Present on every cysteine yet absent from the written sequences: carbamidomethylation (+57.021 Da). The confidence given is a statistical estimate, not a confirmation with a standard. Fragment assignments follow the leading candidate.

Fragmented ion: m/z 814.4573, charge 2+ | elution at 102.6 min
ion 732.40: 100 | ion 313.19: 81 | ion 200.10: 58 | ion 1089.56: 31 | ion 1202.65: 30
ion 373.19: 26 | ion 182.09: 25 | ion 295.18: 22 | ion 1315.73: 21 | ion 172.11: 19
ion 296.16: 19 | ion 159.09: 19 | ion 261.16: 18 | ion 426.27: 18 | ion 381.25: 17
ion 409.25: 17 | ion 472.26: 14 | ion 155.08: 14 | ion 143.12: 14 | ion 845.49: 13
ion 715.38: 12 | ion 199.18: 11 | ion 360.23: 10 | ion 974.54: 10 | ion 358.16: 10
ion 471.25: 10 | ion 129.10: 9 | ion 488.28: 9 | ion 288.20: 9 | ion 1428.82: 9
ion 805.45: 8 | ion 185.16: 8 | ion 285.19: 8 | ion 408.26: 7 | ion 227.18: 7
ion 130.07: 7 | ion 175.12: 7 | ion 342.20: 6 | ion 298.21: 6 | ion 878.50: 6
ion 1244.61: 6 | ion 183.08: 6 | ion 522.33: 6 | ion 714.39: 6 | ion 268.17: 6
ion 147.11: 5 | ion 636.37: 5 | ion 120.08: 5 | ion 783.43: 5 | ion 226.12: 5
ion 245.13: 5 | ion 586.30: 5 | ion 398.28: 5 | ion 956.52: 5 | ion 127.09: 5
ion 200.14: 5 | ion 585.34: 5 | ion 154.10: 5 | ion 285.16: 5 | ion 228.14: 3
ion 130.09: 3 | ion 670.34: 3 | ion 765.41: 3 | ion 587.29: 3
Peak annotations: [(147.11, "y1"), (261.16, "y2"), (360.23, "y3"), (488.28, "y4"), (732.40, "y6"), (845.49, "y7"), (974.54, "y8"), (1089.56, "y9"), (1202.65, "y10"), (1315.73, "y11"), (1428.82, "y12"), (200.10, "b2"), (313.19, "b3"), (426.27, "b4"), (783.43, "b7"), (129.10, "y1-H2O"), (130.09, "y1-NH3"), (715.38, "y6-NH3"), (956.52, "y8-H2O"), (182.09, "b2-H2O"), (183.08, "b2-NH3"), (295.18, "b3-H2O"), (296.16, "b3-NH3"), (408.26, "b4-H2O"), (409.25, "b4-NH3"), (522.33, "b5-NH3"), (636.37, "b6-H2O"), (765.41, "b7-H2O"), (878.50, "b8-H2O"), (172.11, "a2"), (285.19, "a3"), (398.28, "a4"), (805.45, "precursor-H2O++"), (199.18, "II-CO internal"), (200.14, "QV-CO internal"), (227.18, "II internal"), (228.14, "QV internal"), (245.13, "PF internal"), (298.21, "AII internal"), (342.20, "ILD internal"), (358.16, "LDE internal"), (373.19, "PFQ internal"), (472.26, "PFQV internal"), (586.30, "PFQVN internal"), (120.08, "Imm-F")]
Candidate sequences: {"QAIILDEIPFQVNK": "99%"}
Modifications: none; Molecular formula: C75H122N18O22; Precursor error: +1.2 ppm; Backbone bonds with an ion: 11 of 13; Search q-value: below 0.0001; Protein match: DNA gyrase subunit A (gyrA, A1B8T7); Species: Paracoccus denitrificans; Observed mass: 1626.900 Da; Stretches of unproven order: Q1-A2, P9-F10

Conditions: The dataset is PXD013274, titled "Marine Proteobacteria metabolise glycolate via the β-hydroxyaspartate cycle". The origin of the sample is Paracoccus denitrificans PD1222. Sample details: strain: PD1222; material: cells; time: mid-exponential phase; extract: SDS lysate, tryptic peptides (SP3). Protein digestion was performed with trypsin. MS/MS acquired on Q Exactive.